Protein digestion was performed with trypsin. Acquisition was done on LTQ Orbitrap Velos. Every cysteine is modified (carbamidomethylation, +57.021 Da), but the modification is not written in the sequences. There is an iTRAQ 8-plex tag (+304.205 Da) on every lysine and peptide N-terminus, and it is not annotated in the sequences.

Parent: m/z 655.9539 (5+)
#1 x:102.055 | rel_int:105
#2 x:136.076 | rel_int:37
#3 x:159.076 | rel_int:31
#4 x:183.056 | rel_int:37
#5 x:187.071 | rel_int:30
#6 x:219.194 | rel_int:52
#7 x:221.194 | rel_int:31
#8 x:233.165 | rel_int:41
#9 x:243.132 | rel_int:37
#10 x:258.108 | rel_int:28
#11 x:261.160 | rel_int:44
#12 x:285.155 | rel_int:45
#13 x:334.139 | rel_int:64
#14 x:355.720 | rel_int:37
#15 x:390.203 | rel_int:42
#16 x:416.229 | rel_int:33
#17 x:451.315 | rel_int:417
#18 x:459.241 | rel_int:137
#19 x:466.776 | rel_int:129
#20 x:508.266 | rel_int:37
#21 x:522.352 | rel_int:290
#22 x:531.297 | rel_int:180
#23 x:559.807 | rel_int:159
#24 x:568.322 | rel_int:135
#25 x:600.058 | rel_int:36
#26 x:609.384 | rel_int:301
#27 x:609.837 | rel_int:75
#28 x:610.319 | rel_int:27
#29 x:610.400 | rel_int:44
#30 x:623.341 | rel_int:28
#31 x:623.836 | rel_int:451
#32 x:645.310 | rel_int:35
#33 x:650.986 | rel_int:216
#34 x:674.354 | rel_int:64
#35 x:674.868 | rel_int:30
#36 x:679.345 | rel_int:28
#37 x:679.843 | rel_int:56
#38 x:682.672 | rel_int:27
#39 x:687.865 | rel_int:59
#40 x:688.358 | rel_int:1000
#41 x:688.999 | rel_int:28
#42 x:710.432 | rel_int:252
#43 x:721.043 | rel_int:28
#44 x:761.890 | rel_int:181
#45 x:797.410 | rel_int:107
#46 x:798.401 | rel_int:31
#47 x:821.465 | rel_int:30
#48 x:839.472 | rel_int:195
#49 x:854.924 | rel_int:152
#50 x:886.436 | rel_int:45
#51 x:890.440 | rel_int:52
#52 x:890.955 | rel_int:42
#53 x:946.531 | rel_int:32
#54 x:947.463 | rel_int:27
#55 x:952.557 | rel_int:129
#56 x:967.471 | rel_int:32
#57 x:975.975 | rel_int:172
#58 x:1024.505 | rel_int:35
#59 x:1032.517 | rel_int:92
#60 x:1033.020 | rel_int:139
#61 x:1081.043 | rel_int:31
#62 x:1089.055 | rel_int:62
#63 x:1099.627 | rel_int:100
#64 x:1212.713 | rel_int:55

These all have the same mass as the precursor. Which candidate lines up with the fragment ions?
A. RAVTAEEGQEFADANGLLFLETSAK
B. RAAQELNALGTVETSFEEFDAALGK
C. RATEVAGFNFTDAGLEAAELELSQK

A, RAVTAEEGQEFADANGLLFLETSAK. Per candidate, the matched b and y ions number 22 for A, 1 for B and 2 for C.

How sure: 99%
Fragment matches: 102.055 E immonium, 159.076 int(SA), 187.071 int(EG), 233.165 int(LF-CO), 243.132 int(LE), 258.108 int(QE), 261.160 int(LF), 285.155 int(NGL), 334.139 int(FAD), 355.720 y4++, 390.203 int(FLE), 451.315 y1, 466.776 b6++, 522.352 y2, 531.297 b7++, 559.807 b8++, 609.384 y3, 623.836 b9++, 679.345 b10-H2O++, 679.843 b10-NH3++, 688.358 b10++, 710.432 y4, 761.890 b11++, 797.410 b12++, 821.465 y5-H2O, 839.472 y5, 854.924 b13++, 890.440 b14++, 947.463 b15++, 952.557 y6, 975.975 b16++, 1032.517 b17++, 1033.020 b17++ isotope, 1089.055 b18++, 1099.627 y7, 1212.713 y8